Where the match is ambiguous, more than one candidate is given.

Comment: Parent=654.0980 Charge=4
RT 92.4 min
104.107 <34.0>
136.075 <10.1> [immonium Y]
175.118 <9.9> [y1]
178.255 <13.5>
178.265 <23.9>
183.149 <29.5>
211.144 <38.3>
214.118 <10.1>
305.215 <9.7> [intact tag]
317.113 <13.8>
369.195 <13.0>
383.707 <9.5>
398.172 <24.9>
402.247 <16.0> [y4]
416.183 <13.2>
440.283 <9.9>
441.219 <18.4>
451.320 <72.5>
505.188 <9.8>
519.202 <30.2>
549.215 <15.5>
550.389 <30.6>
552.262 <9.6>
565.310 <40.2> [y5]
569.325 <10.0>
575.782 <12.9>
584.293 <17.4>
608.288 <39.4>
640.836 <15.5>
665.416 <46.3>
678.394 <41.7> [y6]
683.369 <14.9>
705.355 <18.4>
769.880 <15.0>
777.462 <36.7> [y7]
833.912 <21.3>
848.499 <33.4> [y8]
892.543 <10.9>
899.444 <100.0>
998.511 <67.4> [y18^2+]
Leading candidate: [TMTpro]-QGQYSPMAIEEQVAVIYAGVR, 90%
PTMs: a TMTpro tag on the N-terminus
Formula: C110[13C]7H186N28[15N]2O35S
Theoretical neutral mass: 2612.3593 Da
Error: +1.4 ppm
Bond coverage: 7 of 20
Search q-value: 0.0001
Protein: ATP synthase F(1) complex subunit alpha, mitochondrial (Atp5f1a, Q03265)
Residues: 473-493
Precursor neutral mass: 2612.363 Da
Residues whose order the peaks leave open: Q1-Q3, Y4-V13, A18-V20

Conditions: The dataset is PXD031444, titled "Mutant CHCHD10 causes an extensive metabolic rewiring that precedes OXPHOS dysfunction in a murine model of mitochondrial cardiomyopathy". The specimen is from Mus musculus. Experimental condition: material: heart. The digest was prepared with trypsin. Mass spectrometer: Orbitrap Fusion Lumos. Fragmentation method: HCD.